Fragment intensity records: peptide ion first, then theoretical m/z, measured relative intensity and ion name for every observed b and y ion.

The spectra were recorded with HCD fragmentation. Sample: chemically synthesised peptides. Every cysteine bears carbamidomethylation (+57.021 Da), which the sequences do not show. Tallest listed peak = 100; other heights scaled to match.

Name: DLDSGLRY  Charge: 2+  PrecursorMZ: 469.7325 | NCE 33
182.081	2	y1
229.118	20	b2
338.182	4	y2
344.145	5	b3
451.266	3	y3
508.288	17	y4
595.320	57	y5
710.347	100	y6

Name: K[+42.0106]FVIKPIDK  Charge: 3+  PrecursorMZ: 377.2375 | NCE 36
147.113	42	y1
236.642	20	y4²⁺
262.140	100	y2
318.181	81	b2
375.224	25	y3
417.250	52	b3
472.277	76	y4
600.372	13	y5
713.456	6	y6
812.524	2	y7

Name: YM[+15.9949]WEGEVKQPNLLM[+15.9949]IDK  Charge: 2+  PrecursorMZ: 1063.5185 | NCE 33
147.113	22	y1
262.140	52	y2
311.106	100	b2
375.224	38	y3
497.185	34	b3
522.259	39	y4
626.228	16	b4
635.343	17	y5
683.249	3	b5
746.350	4	b12²⁺
748.427	7	y6
750.908	3	y13²⁺
802.893	3	b13²⁺
812.292	14	b6
815.429	8	y14²⁺
908.469	31	y15²⁺
911.360	17	b7
959.523	94	y8
981.987	4	y16²⁺
1087.582	19	y9
1167.514	25	b9
1215.677	33	y10
1314.745	14	y11
1500.809	13	y13
1629.852	3	y14

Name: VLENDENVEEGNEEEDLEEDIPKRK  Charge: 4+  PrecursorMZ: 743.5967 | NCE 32
147.113	2	y1
213.160	29	b2
264.684	3	y4²⁺
303.214	10	y2
321.227	6	y5²⁺
342.202	6	b3
378.740	1	y6²⁺
431.309	3	y3
443.261	4	y7²⁺
456.245	6	b4
507.783	11	y8²⁺
528.362	100	y4
564.325	15	y9²⁺
571.272	19	b5
621.838	22	y10²⁺
641.446	48	y5
686.359	43	y11²⁺
700.315	17	b6
750.881	45	y12²⁺
756.473	15	y6
814.358	51	b7
872.423	21	y14²⁺
885.515	23	y7
900.934	60	y15²⁺
913.426	26	b8
965.455	44	y16²⁺
1014.558	24	y8
1029.977	32	y17²⁺
1042.469	6	b9
1079.511	6	y18²⁺
1127.642	15	y9
1136.532	3	y19²⁺
1228.533	2	b11
1242.669	11	y10
1371.711	8	y11
1500.754	4	y12

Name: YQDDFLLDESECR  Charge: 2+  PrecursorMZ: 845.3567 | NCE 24
175.119	4	y1
292.129	59	b2
335.150	11	y2
407.156	16	b3
464.192	7	y3
522.183	21	b4
551.224	25	y4
669.251	16	b5
680.267	28	y5
763.825	8	y12²⁺
782.336	20	b6
795.294	86	y6
895.420	9	b7
908.378	100	y7
1010.447	6	b8
1021.462	60	y8
1139.489	3	b9
1168.530	28	y9
1283.557	21	y10
1398.584	85	y11

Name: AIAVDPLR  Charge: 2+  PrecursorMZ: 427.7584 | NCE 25
175.119	2	y1
185.128	35	b2
256.166	14	b3
335.698	1	y6²⁺
385.256	32	y3
392.240	2	y7²⁺
500.283	21	y4
599.351	21	y5
670.388	100	y6

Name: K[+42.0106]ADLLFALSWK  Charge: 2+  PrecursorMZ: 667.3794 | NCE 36
147.113	22	y1
242.150	41	b2
333.192	29	y2
357.177	100	b3
420.224	50	y3
470.261	11	b4
533.308	38	y4
604.345	34	y5
751.414	40	y6
864.498	25	y7
977.582	12	y8
1092.609	33	y9
1163.646	26	y10

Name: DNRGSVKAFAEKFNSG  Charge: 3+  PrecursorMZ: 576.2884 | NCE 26
163.071	29	y2
277.114	6	y3
379.201	12	b7²⁺
414.720	100	b8²⁺
450.217	6	y8²⁺
488.254	53	b9²⁺
523.773	12	b10²⁺
530.232	18	b5
549.783	29	y10²⁺
552.278	18	y5
588.294	24	b11²⁺
629.300	100	b6
652.341	18	b12²⁺
681.320	29	y6
725.875	29	b13²⁺
752.357	59	y7
757.395	47	b7
782.897	12	b14²⁺
828.432	12	b8
899.426	47	y8
970.463	29	y9